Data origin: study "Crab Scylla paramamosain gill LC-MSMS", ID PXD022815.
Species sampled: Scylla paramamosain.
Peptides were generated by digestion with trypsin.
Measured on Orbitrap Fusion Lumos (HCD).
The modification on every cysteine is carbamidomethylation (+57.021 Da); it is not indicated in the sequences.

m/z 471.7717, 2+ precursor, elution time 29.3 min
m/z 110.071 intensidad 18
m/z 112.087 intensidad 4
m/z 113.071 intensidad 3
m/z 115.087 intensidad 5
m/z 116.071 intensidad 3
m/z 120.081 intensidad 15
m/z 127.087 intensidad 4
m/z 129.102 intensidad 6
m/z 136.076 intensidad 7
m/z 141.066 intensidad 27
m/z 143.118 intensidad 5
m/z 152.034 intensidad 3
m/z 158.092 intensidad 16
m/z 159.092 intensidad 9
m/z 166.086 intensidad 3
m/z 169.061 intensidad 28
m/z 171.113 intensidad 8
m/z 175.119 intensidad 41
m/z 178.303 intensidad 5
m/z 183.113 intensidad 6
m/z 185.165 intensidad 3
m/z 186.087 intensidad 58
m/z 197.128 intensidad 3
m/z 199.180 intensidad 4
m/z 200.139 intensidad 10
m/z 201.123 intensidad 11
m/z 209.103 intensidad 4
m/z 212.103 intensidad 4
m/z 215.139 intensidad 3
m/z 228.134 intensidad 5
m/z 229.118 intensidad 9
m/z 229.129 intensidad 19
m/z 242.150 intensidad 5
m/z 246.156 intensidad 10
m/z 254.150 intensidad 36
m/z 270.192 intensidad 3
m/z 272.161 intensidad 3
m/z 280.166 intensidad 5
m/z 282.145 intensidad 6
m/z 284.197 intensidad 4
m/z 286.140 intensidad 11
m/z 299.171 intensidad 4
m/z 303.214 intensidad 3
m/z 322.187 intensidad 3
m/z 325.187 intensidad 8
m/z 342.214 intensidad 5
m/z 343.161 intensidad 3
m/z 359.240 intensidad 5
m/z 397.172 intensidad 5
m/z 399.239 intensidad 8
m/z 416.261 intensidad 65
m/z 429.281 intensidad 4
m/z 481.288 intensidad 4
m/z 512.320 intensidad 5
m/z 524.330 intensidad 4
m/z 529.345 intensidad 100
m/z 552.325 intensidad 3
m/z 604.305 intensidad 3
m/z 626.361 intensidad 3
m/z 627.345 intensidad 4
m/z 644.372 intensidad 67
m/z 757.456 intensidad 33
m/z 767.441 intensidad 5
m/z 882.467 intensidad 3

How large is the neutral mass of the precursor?
Result 941.529 Da; calc: (m/z − 1.00728) × 2.

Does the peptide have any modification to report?
No, there is none to report.

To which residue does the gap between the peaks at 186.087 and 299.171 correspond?
The residue mass of leucine or isoleucine (L/I) is 113.084, which matches the gap of 113.084.

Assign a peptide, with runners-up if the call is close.
ANLDIGLAR
Conf.: 99%
Close rivals: n/a

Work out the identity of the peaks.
{"175.119": "y1", "246.156": "y2", "359.240": "y3", "416.261": "y4", "529.345": "y5", "644.372": "y6", "757.456": "y7", "186.087": "b2", "299.171": "b3", "229.129": "y2-NH3", "342.214": "y3-NH3", "399.239": "y4-NH3", "512.320": "y5-NH3", "626.361": "y6-H2O", "627.345": "y6-NH3", "169.061": "b2-NH3", "282.145": "b3-NH3", "397.172": "b4-NH3", "158.092": "a2", "143.118": "int(IG-CO)", "171.113": "int(IG)", "200.139": "int(NL-CO)", "201.123": "int(LD-CO)", "228.134": "int(NL)", "229.118": "int(LD)", "242.150": "int(GLA)", "284.197": "int(IGL)", "286.140": "int(DIG)", "343.161": "int(NLD)", "112.087": "imm(R-NH3)"}